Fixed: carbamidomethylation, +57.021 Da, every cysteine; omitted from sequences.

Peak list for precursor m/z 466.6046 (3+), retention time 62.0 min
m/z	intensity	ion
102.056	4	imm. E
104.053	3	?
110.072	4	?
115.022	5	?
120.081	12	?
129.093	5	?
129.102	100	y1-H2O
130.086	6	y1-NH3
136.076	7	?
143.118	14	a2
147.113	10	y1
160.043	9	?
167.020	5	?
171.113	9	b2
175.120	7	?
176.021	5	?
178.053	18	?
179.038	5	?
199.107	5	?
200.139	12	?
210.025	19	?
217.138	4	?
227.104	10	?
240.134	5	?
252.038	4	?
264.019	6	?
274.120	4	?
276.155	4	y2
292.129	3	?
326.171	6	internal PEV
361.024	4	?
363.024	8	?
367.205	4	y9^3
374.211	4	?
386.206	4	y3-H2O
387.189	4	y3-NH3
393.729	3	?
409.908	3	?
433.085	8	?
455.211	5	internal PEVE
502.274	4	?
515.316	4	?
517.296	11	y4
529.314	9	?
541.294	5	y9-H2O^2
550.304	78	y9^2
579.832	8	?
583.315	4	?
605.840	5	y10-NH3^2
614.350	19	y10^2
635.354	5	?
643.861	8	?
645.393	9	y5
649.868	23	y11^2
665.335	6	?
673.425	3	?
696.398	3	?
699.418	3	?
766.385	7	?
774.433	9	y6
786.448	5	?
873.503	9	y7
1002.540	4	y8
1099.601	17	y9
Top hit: VAKPEVEKIQEK
Chance of being right: 0.99
Formula: C62H108N16O20
Precursor mass error: -0.4 ppm
Explained intensity: 58%
Bonds covered: 10 of 11
Taxon: Staphylococcus aureus

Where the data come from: The analysed material came from Staphylococcus aureus. The study examines how the atypical small RNA RsaC of Staphylococcus aureus controls the oxidative stress response, manganese import and nutritional immunity. Label-free proteomics compared cytoplasmic proteins of tested strains grown for 6 h in BHI or in manganese-depleted (chelex-treated) BHI with or without added MnCl2. Conditions of this sample: material: cytoplasmic proteins; method: label-free nanoLC-MS/MS. Proteins were cut into peptides with trypsin.